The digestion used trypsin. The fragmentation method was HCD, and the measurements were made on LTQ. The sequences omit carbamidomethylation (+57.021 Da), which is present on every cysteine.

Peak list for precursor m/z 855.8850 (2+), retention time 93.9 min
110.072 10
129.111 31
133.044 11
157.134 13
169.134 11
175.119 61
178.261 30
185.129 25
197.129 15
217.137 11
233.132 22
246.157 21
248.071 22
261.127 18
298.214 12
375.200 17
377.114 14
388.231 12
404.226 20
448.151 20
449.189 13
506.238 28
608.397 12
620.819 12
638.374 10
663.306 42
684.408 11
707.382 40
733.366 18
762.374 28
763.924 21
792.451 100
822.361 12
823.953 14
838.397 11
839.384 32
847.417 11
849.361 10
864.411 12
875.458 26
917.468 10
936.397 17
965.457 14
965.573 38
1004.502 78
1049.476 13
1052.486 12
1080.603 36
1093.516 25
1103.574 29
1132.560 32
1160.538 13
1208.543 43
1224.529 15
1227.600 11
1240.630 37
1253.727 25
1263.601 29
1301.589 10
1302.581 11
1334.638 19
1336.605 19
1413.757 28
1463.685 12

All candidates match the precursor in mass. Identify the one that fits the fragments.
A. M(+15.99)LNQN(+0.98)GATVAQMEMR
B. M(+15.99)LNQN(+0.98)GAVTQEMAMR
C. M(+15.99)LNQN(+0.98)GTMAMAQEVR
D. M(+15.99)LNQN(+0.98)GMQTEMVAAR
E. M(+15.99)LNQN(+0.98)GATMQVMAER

E; M(+15.99)LNQN(+0.98)GATMQVMAER. A count of matched b and y ions gives 7 for A, 6 for B, 6 for C, 6 for D and 10 for E.

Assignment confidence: secure
Peak labels:
175.119	y1
375.200	y3
506.238	y4
733.366	y6
864.411	y7
965.457	y8
1093.516	y10
1208.543	y11
1336.605	y12
261.127	b2
197.129	b2-CH4SO
233.132	a2